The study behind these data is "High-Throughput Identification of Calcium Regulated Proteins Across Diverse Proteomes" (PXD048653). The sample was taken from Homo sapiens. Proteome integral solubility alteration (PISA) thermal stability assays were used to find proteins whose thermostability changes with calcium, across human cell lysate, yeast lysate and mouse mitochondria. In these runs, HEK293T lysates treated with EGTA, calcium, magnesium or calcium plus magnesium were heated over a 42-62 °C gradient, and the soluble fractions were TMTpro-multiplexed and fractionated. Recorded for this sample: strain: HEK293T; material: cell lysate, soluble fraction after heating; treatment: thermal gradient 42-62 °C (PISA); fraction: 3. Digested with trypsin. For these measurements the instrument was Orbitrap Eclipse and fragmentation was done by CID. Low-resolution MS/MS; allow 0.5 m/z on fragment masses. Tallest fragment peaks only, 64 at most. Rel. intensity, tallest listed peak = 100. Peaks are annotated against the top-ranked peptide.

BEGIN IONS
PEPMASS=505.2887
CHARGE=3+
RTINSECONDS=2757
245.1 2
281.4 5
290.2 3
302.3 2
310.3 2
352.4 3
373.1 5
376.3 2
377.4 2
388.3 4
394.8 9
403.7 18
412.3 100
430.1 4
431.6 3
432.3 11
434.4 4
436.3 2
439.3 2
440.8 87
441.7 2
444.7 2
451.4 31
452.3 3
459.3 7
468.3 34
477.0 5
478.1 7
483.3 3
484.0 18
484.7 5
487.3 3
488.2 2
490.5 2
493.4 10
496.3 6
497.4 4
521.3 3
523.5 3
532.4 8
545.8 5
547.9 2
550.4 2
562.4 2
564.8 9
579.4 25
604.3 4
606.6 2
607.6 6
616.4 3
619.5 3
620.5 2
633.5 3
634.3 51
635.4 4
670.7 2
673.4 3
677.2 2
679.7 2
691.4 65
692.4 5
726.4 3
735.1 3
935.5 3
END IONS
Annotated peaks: 451.4 is y1; 579.4 is y2; 726.4 is y3; 412.3 is y4(2+); 440.8 is y5(2+); 521.3 is b2; 634.3 is b3; 691.4 is b4; 394.8 is b5(2+); 935.5 is b6; 468.3 is b6(2+); 616.4 is b3-18; 493.4 is a2; 403.7 is y4-17(2+) or y4-18(2+); 452.3 is y1+i; 635.4 is b3+i; 692.4 is b4+i
Candidates, best first:
1. [+304.2071]-DTLGPM[+15.9949]QK[+304.2071], firm
Modified residues: a TMTpro tag on the N-terminus, oxidation on M6 and a TMTpro tag on K8
Precursor mass error: -1.6 ppm
Bond coverage: 6 of 7
From protein: Eukaryotic translation initiation factor 3 subunit G (EIF3G, O75821)
Location: 173-180
Taxon: Homo sapiens
Precursor neutral mass: 1512.844 Da